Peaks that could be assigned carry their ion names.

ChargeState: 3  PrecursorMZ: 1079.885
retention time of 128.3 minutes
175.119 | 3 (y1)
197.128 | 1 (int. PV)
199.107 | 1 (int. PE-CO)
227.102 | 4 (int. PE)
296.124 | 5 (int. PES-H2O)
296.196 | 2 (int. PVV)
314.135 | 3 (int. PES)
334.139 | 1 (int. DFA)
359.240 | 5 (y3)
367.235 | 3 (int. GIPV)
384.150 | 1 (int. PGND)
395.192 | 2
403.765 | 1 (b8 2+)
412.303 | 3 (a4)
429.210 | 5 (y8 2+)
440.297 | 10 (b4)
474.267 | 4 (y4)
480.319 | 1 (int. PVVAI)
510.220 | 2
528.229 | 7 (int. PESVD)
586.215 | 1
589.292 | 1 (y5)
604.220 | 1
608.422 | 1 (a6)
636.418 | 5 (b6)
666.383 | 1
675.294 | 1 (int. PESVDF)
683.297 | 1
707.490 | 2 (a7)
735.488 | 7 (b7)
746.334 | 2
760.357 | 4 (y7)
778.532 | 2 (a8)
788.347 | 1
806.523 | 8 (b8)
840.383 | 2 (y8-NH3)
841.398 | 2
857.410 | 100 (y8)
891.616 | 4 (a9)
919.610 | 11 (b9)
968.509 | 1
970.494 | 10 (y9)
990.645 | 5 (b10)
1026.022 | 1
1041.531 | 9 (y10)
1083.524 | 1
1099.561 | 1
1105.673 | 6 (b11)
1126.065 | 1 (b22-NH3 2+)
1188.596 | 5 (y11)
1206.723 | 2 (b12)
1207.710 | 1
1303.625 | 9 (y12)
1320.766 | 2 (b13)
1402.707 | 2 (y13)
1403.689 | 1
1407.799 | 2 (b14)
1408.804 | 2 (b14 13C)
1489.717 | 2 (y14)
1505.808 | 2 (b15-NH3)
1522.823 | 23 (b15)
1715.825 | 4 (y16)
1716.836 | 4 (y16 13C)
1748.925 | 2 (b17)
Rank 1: RLGIPVVAIADTNSDPESVDFAIPGNDDAIR
Estimated confidence: 99%
Other candidates: none found
Formula: C140H225N39O49
Theoretical neutral mass: 3236.6313 Da
Matched intensity: 93%
Bonds covered: 23 of 30
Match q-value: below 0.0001
From protein: Small ribosomal subunit protein uS2 (rpsB, Q6MGY6)
Stretches of unproven order: R1-I4, P5-V6, P16-E17, G25-N26, A29-I30

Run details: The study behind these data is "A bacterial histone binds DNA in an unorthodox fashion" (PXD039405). Sample conditions: organism: Bdellovibrio bacteriovorus; material: cells; extract: whole cell extract; method: Q Exactive, HCD, 120 min gradient. The proteins were cleaved with trypsin. Note that fragmentation was by HCD.